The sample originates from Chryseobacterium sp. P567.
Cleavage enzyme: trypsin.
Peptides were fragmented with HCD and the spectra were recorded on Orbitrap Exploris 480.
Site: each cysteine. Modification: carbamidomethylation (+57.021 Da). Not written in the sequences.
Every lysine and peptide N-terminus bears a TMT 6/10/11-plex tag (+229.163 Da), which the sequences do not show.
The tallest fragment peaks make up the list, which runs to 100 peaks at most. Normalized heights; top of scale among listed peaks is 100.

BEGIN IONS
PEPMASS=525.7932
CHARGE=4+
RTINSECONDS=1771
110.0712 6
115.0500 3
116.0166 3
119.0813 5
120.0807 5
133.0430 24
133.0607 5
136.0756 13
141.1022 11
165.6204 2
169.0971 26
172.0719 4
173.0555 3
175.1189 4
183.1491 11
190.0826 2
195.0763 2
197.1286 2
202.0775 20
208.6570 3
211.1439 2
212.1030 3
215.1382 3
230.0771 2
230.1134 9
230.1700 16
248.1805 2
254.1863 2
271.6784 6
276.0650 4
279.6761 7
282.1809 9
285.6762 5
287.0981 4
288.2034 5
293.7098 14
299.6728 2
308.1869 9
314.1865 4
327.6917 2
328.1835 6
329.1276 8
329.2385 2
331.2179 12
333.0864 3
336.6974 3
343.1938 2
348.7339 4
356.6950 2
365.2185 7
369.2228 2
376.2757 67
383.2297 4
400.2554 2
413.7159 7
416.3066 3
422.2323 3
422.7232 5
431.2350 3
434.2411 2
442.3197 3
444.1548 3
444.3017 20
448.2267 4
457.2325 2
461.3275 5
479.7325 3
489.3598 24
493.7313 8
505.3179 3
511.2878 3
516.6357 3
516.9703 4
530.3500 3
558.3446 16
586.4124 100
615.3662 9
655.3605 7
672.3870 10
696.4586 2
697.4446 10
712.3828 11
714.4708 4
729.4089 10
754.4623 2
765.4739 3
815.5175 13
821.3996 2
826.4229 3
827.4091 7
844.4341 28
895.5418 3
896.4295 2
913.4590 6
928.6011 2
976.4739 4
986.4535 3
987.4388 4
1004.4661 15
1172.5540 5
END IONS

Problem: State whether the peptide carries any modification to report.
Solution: Negative.

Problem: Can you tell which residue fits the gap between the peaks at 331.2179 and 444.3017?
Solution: The gap is 113.0838, which matches leucine or isoleucine (L/I), residue mass 113.0841.

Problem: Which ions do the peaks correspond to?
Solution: 115.0500 = internal GG, 133.0430 = imm C(cam), 141.1022 = internal PA-CO, 169.0971 = internal PA, 172.0719 = internal NG, 173.0555 = internal GD, 183.1491 = internal PI-CO, 197.1286 = internal IT-H2O, 211.1439 = internal PI, 212.1030 = internal TQ-H2O, 215.1382 = internal IT, 230.0771 = internal GGD, 230.1134 = internal TQ, 230.1700 = cleaved tag, 276.0650 = internal DC, 282.1809 = internal PAI, 287.0981 = internal GGGD, 293.7098 = y3++, 329.1276 = internal CPA, 331.2179 = b1, 333.0864 = internal GDC, 376.2757 = y1, 383.2297 = internal PAIT, 416.3066 = a2, 444.1548 = internal DCPA, 444.3017 = b2, 489.3598 = y2, 511.2878 = internal PAITQ, 530.3500 = a3, 558.3446 = b3, 586.4124 = y3, 615.3662 = b4, 655.3605 = b5-NH3, 672.3870 = b5, 696.4586 = y4-H2O, 697.4446 = y4-NH3, 712.3828 = b6-NH3, 714.4708 = y4, 729.4089 = b6, 815.5175 = y5, 826.4229 = b7-H2O, 827.4091 = b7-NH3, 844.4341 = b7, 928.6011 = y6, 976.4739 = a8, 986.4535 = b8-H2O, 987.4388 = b8-NH3, 1004.4661 = b8, 1172.5540 = b10

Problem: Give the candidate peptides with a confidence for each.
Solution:
  TLNGGGDCPAITQPIK 0.99

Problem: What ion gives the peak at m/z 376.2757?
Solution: m/z 376.2757 represents y1, namely the last residue (K), charge 1+.

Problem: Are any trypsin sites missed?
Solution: No, none.

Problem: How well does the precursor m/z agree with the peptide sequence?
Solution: Compared with the calculated m/z (525.7935), the error amounts to -0.7 ppm.